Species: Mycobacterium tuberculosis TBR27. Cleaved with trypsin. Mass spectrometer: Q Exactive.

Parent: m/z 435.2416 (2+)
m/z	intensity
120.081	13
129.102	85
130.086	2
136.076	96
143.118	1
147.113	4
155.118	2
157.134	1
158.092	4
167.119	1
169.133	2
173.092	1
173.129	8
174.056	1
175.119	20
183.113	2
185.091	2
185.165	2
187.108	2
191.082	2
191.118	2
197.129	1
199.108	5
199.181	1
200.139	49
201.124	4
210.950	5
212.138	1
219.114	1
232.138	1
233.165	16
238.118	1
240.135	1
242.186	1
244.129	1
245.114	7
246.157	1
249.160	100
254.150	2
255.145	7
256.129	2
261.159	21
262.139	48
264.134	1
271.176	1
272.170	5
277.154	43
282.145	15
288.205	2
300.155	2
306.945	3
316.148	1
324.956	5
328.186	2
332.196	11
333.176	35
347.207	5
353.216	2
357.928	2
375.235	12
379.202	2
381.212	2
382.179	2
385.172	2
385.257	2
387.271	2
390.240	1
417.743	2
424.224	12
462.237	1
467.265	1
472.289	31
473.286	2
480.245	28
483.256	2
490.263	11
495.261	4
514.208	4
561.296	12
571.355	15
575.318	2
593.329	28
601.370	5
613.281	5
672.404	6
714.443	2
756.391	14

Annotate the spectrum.
120.081 [imm(F)] | 136.076 [imm(Y)] | 191.118 [internal-FA-CO] | 200.139 [internal-AK] | 219.114 [internal-FA] | 233.165 [internal-LF-CO] | 244.129 [y2-H2O+] | 245.114 [y2-NH3+] | 249.160 [a2+] | 261.159 [internal-LF] | 262.139 [y2+] | 277.154 [b2+] | 316.148 [y3-NH3+] | 332.196 [internal-LFA] | 333.176 [y3+] | 347.207 [internal-FAK] | 390.240 [b3+] | 424.224 [internal-YLF] | 462.237 [y4-H2O+] | 480.245 [y4+] | 495.261 [internal-YLFA] | 575.318 [y5-H2O+] | 593.329 [y5+] | 756.391 [y6+]

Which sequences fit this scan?
IYLFAKD [0.99]